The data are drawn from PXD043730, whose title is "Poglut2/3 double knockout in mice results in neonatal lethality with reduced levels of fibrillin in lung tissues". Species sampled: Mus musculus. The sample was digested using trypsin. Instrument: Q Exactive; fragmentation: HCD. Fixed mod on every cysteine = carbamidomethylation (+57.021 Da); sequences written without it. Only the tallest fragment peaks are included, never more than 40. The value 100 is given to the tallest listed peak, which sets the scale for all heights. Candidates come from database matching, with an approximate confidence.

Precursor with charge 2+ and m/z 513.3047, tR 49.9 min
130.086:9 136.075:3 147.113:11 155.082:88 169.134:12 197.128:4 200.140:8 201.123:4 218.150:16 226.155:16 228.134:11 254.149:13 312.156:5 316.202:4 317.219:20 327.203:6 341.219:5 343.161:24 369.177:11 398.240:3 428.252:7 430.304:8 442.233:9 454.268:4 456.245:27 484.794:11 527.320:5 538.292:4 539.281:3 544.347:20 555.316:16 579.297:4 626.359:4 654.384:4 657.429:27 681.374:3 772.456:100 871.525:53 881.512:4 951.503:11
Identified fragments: 147.113 y1 +K; 218.150 y2 +A; 317.219 y3 +V; 430.304 y4 +I; 544.347 y5 +N; 657.429 y6 +I; 772.456 y7 +D; 871.525 y8 +V; 484.794 y9^2 +P; 155.082 b2 +GP; 254.149 b3 +V; 369.177 b4 +D; 130.086 y1-NH3; 200.140 y2-H2O; 201.123 y2-NH3; 527.320 y5-NH3; 226.155 a3; 169.134 internal PV-CO; 197.128 internal PV; 228.134 internal IN; 312.156 internal PVD; 327.203 internal NIV; 341.219 internal INI; 343.161 internal DIN; 398.240 internal NIVA; 442.233 internal VDIN; 456.245 internal DINI; 539.281 internal PVDIN
Best candidate: GPVDINIVAK - 99%
PTMs: none | Monoisotopic mass: 1024.5917 Da | Mass error: +3.1 ppm | Backbone bonds with an ion: 9 of 9 | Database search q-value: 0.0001 | From protein: Slit homolog 3 protein (Slit3, Q9WVB4) | Taxon: Mus musculus | Residues whose order the peaks leave open: none